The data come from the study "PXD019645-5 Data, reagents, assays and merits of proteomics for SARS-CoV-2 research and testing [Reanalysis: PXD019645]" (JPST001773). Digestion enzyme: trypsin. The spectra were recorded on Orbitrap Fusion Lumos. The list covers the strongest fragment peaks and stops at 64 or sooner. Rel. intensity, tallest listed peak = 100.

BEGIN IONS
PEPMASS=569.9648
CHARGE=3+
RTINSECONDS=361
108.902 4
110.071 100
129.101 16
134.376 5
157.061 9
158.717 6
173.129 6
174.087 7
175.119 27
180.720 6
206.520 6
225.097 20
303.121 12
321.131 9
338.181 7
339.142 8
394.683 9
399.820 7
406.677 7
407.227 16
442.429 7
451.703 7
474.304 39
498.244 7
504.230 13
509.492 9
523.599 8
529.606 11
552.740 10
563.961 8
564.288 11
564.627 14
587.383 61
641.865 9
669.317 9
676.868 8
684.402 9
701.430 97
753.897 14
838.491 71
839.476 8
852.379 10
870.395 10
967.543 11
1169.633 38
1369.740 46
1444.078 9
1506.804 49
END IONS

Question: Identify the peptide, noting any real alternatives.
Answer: NSHSLTTEHNLSVLR [99%]

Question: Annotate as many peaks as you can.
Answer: 110.07 imm H; 701.43 y6; 838.49 y7; 587.38 y5; 1506.80 y13; 1369.74 y12; 474.30 y4; 1169.63 y10; 175.12 y1; 225.10 SH internal; 753.90 y13²⁺; 564.63 parent-NH3³⁺ isotope; 504.23 b9²⁺; 967.54 y8; 564.29 parent-NH3³⁺; 870.40 b8; 852.38 b8-H2O; 552.74 b10-NH3²⁺; 321.13 b3-H2O; 641.87 y11²⁺; 684.40 y6-NH3; 339.14 b3; 563.96 parent-H2O³⁺; 676.87 y12-NH3²⁺; 338.18 HSL internal; 174.09 a2

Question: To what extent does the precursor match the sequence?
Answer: The calculated m/z comes out at 569.9639, for an error of +1.5 ppm.

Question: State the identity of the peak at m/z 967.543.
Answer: Peak m/z 967.543 -> y8: the last 8 residues (EHNLSVLR), charge 1+.